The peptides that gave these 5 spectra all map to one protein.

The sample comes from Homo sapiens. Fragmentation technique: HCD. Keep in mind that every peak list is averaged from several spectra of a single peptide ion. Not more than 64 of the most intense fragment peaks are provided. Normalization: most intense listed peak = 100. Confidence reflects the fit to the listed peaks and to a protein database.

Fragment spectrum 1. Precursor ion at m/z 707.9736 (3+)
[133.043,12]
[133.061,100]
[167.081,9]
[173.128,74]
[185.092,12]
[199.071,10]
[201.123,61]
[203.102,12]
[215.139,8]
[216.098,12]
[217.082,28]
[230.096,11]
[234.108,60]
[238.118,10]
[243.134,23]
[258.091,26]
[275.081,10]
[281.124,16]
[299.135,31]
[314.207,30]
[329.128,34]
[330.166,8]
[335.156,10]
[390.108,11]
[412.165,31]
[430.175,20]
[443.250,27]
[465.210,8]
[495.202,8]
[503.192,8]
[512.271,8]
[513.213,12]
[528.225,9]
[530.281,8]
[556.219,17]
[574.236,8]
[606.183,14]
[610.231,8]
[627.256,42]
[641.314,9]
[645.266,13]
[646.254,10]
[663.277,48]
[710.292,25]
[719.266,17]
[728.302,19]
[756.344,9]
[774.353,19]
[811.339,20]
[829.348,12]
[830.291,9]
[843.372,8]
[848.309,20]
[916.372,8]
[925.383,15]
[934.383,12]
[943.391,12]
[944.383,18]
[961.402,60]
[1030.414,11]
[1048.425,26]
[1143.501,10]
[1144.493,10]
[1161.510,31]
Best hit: SLLESEDC[Carbamidomethyl]NLPSNPC[Carbamidomethyl]ATTN (prob. 99%)
Marked peaks:
[133.043,12] "imm C(cam)"
[133.061,100] "y1"
[167.081,9] "PS-H2O internal"
[173.128,74] "a2"
[185.092,12] "PS internal"
[199.071,10] "unknown"
[201.123,61] "b2"
[203.102,12] "TT internal"
[215.139,8] "LE-CO internal"
[216.098,12] "y2-H2O"
[217.082,28] "y2-NH3"
[230.096,11] "PC[Carbamidomethyl]-CO internal"
[234.108,60] "y2"
[238.118,10] "unknown"
[243.134,23] "LE internal"
[258.091,26] "PC[Carbamidomethyl] internal"
[275.081,10] "C[Carbamidomethyl]N internal"
[281.124,16] "PSN-H2O internal"
[299.135,31] "PSN internal"
[314.207,30] "b3"
[329.128,34] "PC[Carbamidomethyl]A internal"
[330.166,8] "LES internal"
[335.156,10] "y3"
[390.108,11] "DC[Carbamidomethyl]N internal"
[412.165,31] "unknown"
[430.175,20] "PC[Carbamidomethyl]AT internal"
[443.250,27] "b4"
[465.210,8] "unknown"
[495.202,8] "unknown"
[503.192,8] "DC[Carbamidomethyl]NL internal"
[512.271,8] "b5-H2O"
[513.213,12] "unknown"
[528.225,9] "unknown"
[530.281,8] "b5"
[556.219,17] "PSNPC[Carbamidomethyl] internal"
[574.236,8] "unknown"
[606.183,14] "unknown"
[610.231,8] "unknown"
[627.256,42] "PSNPC[Carbamidomethyl]A internal"
[641.314,9] "b6-H2O"
[645.266,13] "y6-H2O"
[646.254,10] "y6-NH3"
[663.277,48] "y6"
[710.292,25] "unknown"
[719.266,17] "unknown"
[728.302,19] "unknown"
[756.344,9] "b7-H2O"
[774.353,19] "b7"
[811.339,20] "unknown"
[829.348,12] "unknown"
[830.291,9] "unknown"
[843.372,8] "unknown"
[848.309,20] "unknown"
[916.372,8] "b8-H2O"
[925.383,15] "unknown"
[934.383,12] "b8"
[943.391,12] "y9-H2O"
[944.383,18] "y9-NH3"
[961.402,60] "y9"
[1030.414,11] "b9-H2O"
[1048.425,26] "b9"
[1143.501,10] "b10-H2O"
[1144.493,10] "b10-NH3"
[1161.510,31] "b10"

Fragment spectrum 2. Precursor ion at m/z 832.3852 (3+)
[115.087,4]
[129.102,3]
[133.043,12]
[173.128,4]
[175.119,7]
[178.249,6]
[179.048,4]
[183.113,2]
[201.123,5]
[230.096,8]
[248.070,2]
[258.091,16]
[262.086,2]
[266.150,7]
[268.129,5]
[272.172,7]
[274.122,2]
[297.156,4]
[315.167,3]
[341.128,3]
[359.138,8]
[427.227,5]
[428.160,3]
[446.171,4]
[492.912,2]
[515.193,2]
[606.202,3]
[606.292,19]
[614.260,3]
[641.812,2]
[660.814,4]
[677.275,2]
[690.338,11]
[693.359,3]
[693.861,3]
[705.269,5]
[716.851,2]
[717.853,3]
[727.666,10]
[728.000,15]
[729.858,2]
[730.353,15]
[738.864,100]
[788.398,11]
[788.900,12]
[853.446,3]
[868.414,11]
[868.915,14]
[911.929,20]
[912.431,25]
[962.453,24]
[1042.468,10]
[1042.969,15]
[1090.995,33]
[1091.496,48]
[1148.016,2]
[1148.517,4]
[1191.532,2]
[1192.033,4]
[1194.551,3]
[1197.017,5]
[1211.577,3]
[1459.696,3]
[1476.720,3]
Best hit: LSNPC[Carbamidomethyl]TSC[Carbamidomethyl]VPPAPC[Carbamidomethyl]TPC[Carbamidomethyl]APRPR (prob. 99%)
Marked peaks:
[115.087,4] "unknown"
[129.102,3] "unknown"
[133.043,12] "imm C(cam)"
[173.128,4] "a2"
[175.119,7] "y1"
[178.249,6] "unknown"
[179.048,4] "unknown"
[183.113,2] "b2-H2O"
[201.123,5] "b2"
[230.096,8] "PC[Carbamidomethyl]-CO internal"
[248.070,2] "SC[Carbamidomethyl] internal"
[258.091,16] "PC[Carbamidomethyl] internal"
[262.086,2] "C[Carbamidomethyl]T internal"
[266.150,7] "PPA internal"
[268.129,5] "unknown"
[272.172,7] "y2"
[274.122,2] "unknown"
[297.156,4] "b3-H2O"
[315.167,3] "b3"
[341.128,3] "PC[Carbamidomethyl]T-H2O internal"
[359.138,8] "PC[Carbamidomethyl]T internal"
[427.227,5] "y7(2+)"
[428.160,3] "unknown"
[446.171,4] "PC[Carbamidomethyl]TS internal"
[492.912,2] "unknown"
[515.193,2] "unknown"
[606.202,3] "PC[Carbamidomethyl]TSC[Carbamidomethyl] internal"
[606.292,19] "y10(2+)"
[614.260,3] "unknown"
[641.812,2] "y11(2+)"
[660.814,4] "unknown"
[677.275,2] "unknown"
[690.338,11] "y12(2+)"
[693.359,3] "unknown"
[693.861,3] "unknown"
[705.269,5] "PC[Carbamidomethyl]TSC[Carbamidomethyl]V internal"
[716.851,2] "unknown"
[717.853,3] "unknown"
[727.666,10] "y19(3+)"
[728.000,15] "y19(3+) iso1"
[729.858,2] "y13-H2O(2+)"
[730.353,15] "y13-NH3(2+)"
[738.864,100] "y13(2+)"
[788.398,11] "y14(2+)"
[788.900,12] "y14(2+) iso1"
[853.446,3] "y7"
[868.414,11] "y15(2+)"
[868.915,14] "y15(2+) iso1"
[911.929,20] "y16(2+)"
[912.431,25] "y16(2+) iso1"
[962.453,24] "y17(2+)"
[1042.468,10] "y18(2+)"
[1042.969,15] "y18(2+) iso1"
[1090.995,33] "y19(2+)"
[1091.496,48] "y19(2+) iso1"
[1148.016,2] "y20(2+)"
[1148.517,4] "y20(2+) iso1"
[1191.532,2] "y21(2+)"
[1192.033,4] "y21(2+) iso1"
[1194.551,3] "y10-NH3"
[1197.017,5] "unknown"
[1211.577,3] "y10"
[1459.696,3] "y13-NH3"
[1476.720,3] "y13"

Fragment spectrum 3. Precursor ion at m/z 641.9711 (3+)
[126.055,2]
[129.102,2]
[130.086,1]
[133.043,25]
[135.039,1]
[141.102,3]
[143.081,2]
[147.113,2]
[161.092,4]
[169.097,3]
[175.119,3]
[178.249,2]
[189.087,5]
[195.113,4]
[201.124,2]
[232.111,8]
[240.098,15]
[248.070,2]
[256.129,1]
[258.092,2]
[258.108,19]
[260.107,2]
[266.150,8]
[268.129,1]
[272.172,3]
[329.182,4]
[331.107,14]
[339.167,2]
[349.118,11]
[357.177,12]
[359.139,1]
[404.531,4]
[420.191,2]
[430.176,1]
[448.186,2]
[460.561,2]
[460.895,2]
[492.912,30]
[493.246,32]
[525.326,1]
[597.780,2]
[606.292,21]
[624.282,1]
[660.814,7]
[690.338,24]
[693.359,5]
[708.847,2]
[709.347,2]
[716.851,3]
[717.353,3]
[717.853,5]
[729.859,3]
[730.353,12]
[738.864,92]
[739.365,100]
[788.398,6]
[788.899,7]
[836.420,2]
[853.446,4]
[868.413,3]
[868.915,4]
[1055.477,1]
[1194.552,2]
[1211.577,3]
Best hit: TSC[Carbamidomethyl]VPPAPC[Carbamidomethyl]TPC[Carbamidomethyl]APRPR (prob. 99%)
Marked peaks:
[126.055,2] "unknown"
[129.102,2] "unknown"
[130.086,1] "unknown"
[133.043,25] "imm C(cam)"
[135.039,1] "unknown"
[141.102,3] "PA-CO internal"
[143.081,2] "unknown"
[147.113,2] "unknown"
[161.092,4] "a2"
[169.097,3] "PA internal"
[175.119,3] "y1"
[178.249,2] "unknown"
[189.087,5] "b2"
[195.113,4] "PP internal"
[201.124,2] "unknown"
[232.111,8] "C[Carbamidomethyl]V-CO internal"
[240.098,15] "unknown"
[248.070,2] "SC[Carbamidomethyl] internal"
[256.129,1] "unknown"
[258.092,2] "PC[Carbamidomethyl] internal"
[258.108,19] "unknown"
[260.107,2] "C[Carbamidomethyl]V internal"
[266.150,8] "PPA internal"
[268.129,1] "unknown"
[272.172,3] "y2"
[329.182,4] "unknown"
[331.107,14] "b3-H2O"
[339.167,2] "unknown"
[349.118,11] "b3"
[357.177,12] "unknown"
[359.139,1] "PC[Carbamidomethyl]T internal"
[404.531,4] "unknown"
[420.191,2] "a4"
[430.176,1] "b4-H2O"
[448.186,2] "b4"
[460.561,2] "unknown"
[460.895,2] "unknown"
[492.912,30] "unknown"
[493.246,32] "unknown"
[525.326,1] "y4"
[597.780,2] "y10-NH3(2+)"
[606.292,21] "y10(2+)"
[624.282,1] "b6-H2O"
[660.814,7] "unknown"
[690.338,24] "y12(2+)"
[693.359,5] "unknown"
[708.847,2] "unknown"
[709.347,2] "unknown"
[716.851,3] "unknown"
[717.353,3] "unknown"
[717.853,5] "unknown"
[729.859,3] "y13-H2O(2+)"
[730.353,12] "y13-NH3(2+)"
[738.864,92] "y13(2+)"
[739.365,100] "y6-NH3"
[788.398,6] "y14(2+)"
[788.899,7] "y14(2+) iso1"
[836.420,2] "y7-NH3"
[853.446,4] "y7"
[868.413,3] "y15(2+)"
[868.915,4] "y15(2+) iso1"
[1055.477,1] "unknown"
[1194.552,2] "y10-NH3"
[1211.577,3] "y10"

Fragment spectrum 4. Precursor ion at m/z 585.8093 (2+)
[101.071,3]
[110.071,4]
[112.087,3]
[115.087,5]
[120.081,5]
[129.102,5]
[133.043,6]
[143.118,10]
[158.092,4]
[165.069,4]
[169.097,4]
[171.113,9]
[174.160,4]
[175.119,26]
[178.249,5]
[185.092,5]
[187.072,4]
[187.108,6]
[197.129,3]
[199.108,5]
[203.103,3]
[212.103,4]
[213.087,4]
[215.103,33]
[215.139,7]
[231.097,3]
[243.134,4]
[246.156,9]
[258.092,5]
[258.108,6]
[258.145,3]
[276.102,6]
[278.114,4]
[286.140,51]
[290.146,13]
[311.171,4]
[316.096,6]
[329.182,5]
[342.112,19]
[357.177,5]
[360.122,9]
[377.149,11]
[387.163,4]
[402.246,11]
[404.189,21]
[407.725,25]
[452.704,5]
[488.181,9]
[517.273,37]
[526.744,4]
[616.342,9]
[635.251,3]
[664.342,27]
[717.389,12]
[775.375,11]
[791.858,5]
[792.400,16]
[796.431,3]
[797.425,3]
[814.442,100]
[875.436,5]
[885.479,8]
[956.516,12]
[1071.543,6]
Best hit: VDAAPTVDLNR (prob. 99%)
Marked peaks:
[101.071,3] "unknown"
[110.071,4] "unknown"
[112.087,3] "imm R-NH3"
[115.087,5] "unknown"
[120.081,5] "unknown"
[129.102,5] "unknown"
[133.043,6] "unknown"
[143.118,10] "unknown"
[158.092,4] "y1-NH3"
[165.069,4] "unknown"
[169.097,4] "AP internal"
[171.113,9] "PT-CO internal"
[174.160,4] "unknown"
[175.119,26] "y1"
[178.249,5] "unknown"
[185.092,5] "unknown"
[187.072,4] "DA internal"
[187.108,6] "a2"
[197.129,3] "unknown"
[199.108,5] "PT internal"
[203.103,3] "unknown"
[212.103,4] "unknown"
[213.087,4] "unknown"
[215.103,33] "b2"
[215.139,7] "unknown"
[231.097,3] "unknown"
[243.134,4] "unknown"
[246.156,9] "unknown"
[258.092,5] "unknown"
[258.108,6] "DAA internal"
[258.145,3] "a3"
[276.102,6] "unknown"
[278.114,4] "unknown"
[286.140,51] "b3"
[290.146,13] "unknown"
[311.171,4] "unknown"
[316.096,6] "unknown"
[329.182,5] "a4"
[342.112,19] "unknown"
[357.177,5] "b4"
[360.122,9] "unknown"
[377.149,11] "unknown"
[387.163,4] "unknown"
[402.246,11] "y3"
[404.189,21] "unknown"
[407.725,25] "y7(2+)"
[452.704,5] "unknown"
[488.181,9] "unknown"
[517.273,37] "y4"
[526.744,4] "unknown"
[616.342,9] "y5"
[635.251,3] "unknown"
[664.342,27] "unknown"
[717.389,12] "y6"
[775.375,11] "unknown"
[791.858,5] "unknown"
[792.400,16] "unknown"
[796.431,3] "y7-H2O"
[797.425,3] "y7-H2O iso1"
[814.442,100] "y7"
[875.436,5] "unknown"
[885.479,8] "y8"
[956.516,12] "y9"
[1071.543,6] "y10"

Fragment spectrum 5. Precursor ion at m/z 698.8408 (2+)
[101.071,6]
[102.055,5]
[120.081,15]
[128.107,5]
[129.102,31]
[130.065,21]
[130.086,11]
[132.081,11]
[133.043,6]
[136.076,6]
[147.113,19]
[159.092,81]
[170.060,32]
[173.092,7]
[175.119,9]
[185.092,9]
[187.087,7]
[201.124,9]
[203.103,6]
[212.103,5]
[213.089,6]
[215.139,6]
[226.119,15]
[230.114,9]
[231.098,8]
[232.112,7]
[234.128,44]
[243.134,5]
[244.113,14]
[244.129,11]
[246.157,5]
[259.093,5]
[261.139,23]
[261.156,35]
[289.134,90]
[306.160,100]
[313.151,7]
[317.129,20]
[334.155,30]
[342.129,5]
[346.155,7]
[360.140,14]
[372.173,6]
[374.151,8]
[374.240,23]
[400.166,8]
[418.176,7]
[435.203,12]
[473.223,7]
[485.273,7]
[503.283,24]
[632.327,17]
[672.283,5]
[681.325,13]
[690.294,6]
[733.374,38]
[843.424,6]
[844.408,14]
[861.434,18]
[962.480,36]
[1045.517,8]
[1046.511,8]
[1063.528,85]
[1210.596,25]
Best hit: WFTTQTEELNK (prob. 99%)
Marked peaks:
[101.071,6] "imm Q"
[102.055,5] "imm E"
[120.081,15] "imm F"
[128.107,5] "unknown"
[129.102,31] "y1-H2O"
[130.065,21] "unknown"
[130.086,11] "y1-NH3"
[132.081,11] "unknown"
[133.043,6] "unknown"
[136.076,6] "unknown"
[147.113,19] "y1"
[159.092,81] "imm W"
[170.060,32] "unknown"
[173.092,7] "unknown"
[175.119,9] "unknown"
[185.092,9] "TT-H2O internal"
[187.087,7] "unknown"
[201.124,9] "unknown"
[203.103,6] "TT internal"
[212.103,5] "TQ-H2O internal"
[213.089,6] "TE-H2O internal"
[215.139,6] "EL-CO internal"
[226.119,15] "unknown"
[230.114,9] "TQ internal"
[231.098,8] "TE internal"
[232.112,7] "unknown"
[234.128,44] "unknown"
[243.134,5] "EL internal"
[244.113,14] "unknown"
[244.129,11] "y2-NH3"
[246.157,5] "unknown"
[259.093,5] "EE internal"
[261.139,23] "unknown"
[261.156,35] "y2"
[289.134,90] "unknown"
[306.160,100] "a2"
[313.151,7] "unknown"
[317.129,20] "unknown"
[334.155,30] "b2"
[342.129,5] "TEE-H2O internal"
[346.155,7] "unknown"
[360.140,14] "TEE internal"
[372.173,6] "EEL internal"
[374.151,8] "unknown"
[374.240,23] "y3"
[400.166,8] "unknown"
[418.176,7] "unknown"
[435.203,12] "b3"
[473.223,7] "TEEL internal"
[485.273,7] "y4-H2O"
[503.283,24] "y4"
[632.327,17] "y5"
[672.283,5] "unknown"
[681.325,13] "unknown"
[690.294,6] "unknown"
[733.374,38] "y6"
[843.424,6] "y7-H2O"
[844.408,14] "y7-NH3"
[861.434,18] "y7"
[962.480,36] "y8"
[1045.517,8] "y9-H2O"
[1046.511,8] "y9-NH3"
[1063.528,85] "y9"
[1210.596,25] "y10"

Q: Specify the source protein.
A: Keratin, type I cuticular Ha1 (KRT31, Q15323).

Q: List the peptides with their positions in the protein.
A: VDAAPTVDLNR (213-223), WFTTQTEELNK (246-256), SLLESEDCNLPSNPCATTN (358-376), LSNPCTSCVPPAPCTPCAPRPR (386-407), TSCVPPAPCTPCAPRPR (391-407).

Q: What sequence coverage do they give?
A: Coverage by residue: 63 of 416 (15%).